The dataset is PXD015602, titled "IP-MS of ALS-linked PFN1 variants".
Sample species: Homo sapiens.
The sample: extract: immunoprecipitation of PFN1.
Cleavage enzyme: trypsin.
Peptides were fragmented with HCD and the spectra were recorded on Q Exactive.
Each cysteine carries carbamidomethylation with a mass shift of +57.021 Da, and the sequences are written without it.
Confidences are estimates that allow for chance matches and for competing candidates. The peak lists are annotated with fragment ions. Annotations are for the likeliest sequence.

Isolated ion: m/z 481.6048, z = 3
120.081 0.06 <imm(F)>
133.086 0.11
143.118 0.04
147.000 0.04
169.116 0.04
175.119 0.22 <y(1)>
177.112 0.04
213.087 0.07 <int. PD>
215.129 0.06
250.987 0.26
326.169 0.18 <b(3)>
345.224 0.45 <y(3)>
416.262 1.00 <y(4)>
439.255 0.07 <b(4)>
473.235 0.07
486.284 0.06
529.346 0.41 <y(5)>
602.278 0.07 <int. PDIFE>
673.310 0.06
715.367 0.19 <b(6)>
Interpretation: LPDIFEAQIAGLR - 99%
Modified residues: none
Chemical formula: C66H107N17O19
Theoretical neutral mass: 1441.7929 Da
Precursor error: -0.2 ppm
Intensity explained: 78%
Taxon: Homo sapiens
Precursor neutral mass: 1441.793 Da